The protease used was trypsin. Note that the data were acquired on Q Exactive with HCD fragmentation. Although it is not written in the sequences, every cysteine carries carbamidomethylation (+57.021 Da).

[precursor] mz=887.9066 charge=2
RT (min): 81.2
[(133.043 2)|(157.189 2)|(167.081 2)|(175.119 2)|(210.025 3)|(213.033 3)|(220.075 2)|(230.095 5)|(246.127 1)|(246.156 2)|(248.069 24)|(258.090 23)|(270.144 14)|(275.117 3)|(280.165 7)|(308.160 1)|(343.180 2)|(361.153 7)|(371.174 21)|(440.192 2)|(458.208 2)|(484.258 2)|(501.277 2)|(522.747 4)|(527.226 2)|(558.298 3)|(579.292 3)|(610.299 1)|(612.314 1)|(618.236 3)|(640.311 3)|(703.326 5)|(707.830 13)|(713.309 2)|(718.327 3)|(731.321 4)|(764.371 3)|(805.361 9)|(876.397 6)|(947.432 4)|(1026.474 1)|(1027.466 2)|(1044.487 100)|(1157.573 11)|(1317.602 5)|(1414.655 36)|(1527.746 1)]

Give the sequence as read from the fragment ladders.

The precursor at m/z 887.9066 with charge 2+ has a neutral mass of 1773.799 Da.

Beginning at water plus a proton (19.018), read the y ions from the C-terminus:
y1 175.119: +156.101 = R
y2 246.156: +71.037 = A
y(n) 501.277: +255.121 = an unresolved gap
y(n) 558.298: +57.021 = G
y(n) 718.327: +160.029 = C(+57.02)
y(n) 805.361: +87.034 = S
y(n) 876.397: +71.036 = A
y(n) 947.432: +71.035 = A
y(n) 1044.487: +97.055 = P
y(n) 1157.573: +113.086 = L/I
y(n) 1317.602: +160.029 = C(+57.02)
y(n) 1414.655: +97.053 = P
y(n) 1527.746: +113.091 = L/I
Remaining mass between the last y ion and MH+: 247.06 = a gap that may be C(+57.02) + S (this step gives no order)

With a proton (1.007) as the starting point, the b ladder from the N-terminus reads:
b2 248.069: +247.062 = a gap that may be C(+57.02) + S (this step gives no order)
b3 361.153: +113.084 = L/I
b4 458.208: +97.055 = P
b5 618.236: +160.028 = C(+57.02)
b6 731.321: +113.085 = L/I

So far the sequence reads [gap 247.062]LPCLPAASCG[gap 255.121]AR, with masses in place of the unread parts. Leu and Ile weigh the same, so both are written L.

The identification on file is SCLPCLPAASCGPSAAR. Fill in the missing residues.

SC[+57.0215] accounts for the 247.062 gap (calc. 247.063).
PSA accounts for the 255.121 gap (calc. 255.122).
Whole peptide: calculated 1773.796 Da, measured 1773.799.

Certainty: 99%
Peak identities: {"y(1)": 175.119, "y(2)": 246.156, "y(5)": 501.277, "y(6)": 558.298, "y(7)": 718.327, "y(8)": 805.361, "y(9)": 876.397, "y(10)": 947.432, "y(11)": 1044.487, "y(11)++": 522.747, "y(12)": 1157.573, "y(12)++": 579.292, "y(13)": 1317.602, "y(14)": 1414.655, "y(14)++": 707.830, "y(15)": 1527.746, "y(15)++": 764.371, "b(2)": 248.069, "b(3)": 361.153, "b(4)": 458.208, "b(5)": 618.236, "b(6)": 731.321, "y(11)-H2O": 1026.474, "y(11)-NH3": 1027.466, "b(4)-H2O": 440.192, "b(6)-H2O": 713.309, "a(2)": 220.075, "a(6)": 703.326, "PC-CO internal": 230.095, "PC internal": 258.090, "CLP internal": 371.174, "LPCL internal": 484.258, "PCLPAA internal": 610.299, "imm. C(cam)": 133.043}